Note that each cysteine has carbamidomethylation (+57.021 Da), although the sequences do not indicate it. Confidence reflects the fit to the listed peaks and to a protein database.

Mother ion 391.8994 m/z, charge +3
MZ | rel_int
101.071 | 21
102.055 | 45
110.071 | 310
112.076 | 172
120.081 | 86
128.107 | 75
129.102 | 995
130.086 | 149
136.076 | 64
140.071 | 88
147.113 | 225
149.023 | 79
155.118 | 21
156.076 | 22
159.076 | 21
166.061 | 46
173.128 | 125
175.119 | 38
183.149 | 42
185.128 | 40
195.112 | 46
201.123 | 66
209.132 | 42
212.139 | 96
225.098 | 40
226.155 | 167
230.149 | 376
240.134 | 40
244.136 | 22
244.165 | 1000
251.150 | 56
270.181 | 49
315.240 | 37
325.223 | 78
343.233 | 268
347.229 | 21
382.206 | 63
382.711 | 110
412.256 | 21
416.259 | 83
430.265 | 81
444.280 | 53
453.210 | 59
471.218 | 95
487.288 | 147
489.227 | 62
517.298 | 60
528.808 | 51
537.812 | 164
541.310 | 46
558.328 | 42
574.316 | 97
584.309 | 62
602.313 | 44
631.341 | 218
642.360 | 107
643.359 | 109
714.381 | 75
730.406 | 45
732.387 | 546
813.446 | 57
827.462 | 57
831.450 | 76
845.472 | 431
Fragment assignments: y1+ (147.113), y2+ (244.165), y3+ (343.233), y4+ (430.265), y5+ (517.298), y6+ (574.316), y7+ (631.341), y8+ (732.387), y9+ (845.472), y10++ (487.288), y11++ (537.812), b2+ (201.123), b9+ (831.450), y1-H2O+ (129.102), y1-NH3+ (130.086), y2-H2O+ (226.155), y3-H2O+ (325.223), y4-H2O+ (412.256), y8-H2O+ (714.381), y9-H2O+ (827.462), y11-H2O++ (528.808), b9-H2O+ (813.446), a2+ (173.128), internal-TG (159.076), internal-TK-H2O (212.139), internal-TK (230.149), internal-TKIT (444.280)
Top hit: VTKITGGSSVPK
Probability correct: 99%
Modifications: none
Elemental formula: C51H92N14O17
Error: -0.1 ppm
Intensity explained: 70%
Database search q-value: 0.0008
Peptide ends: one end was not made by the enzyme
Residues whose order the peaks leave open: none

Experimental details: Conditions of this sample: run type: standard; material: synthetic tryptic peptide pool. The fragmentation method was HCD, and the measurements were made on Orbitrap Fusion ETD. Material: synthetic peptides.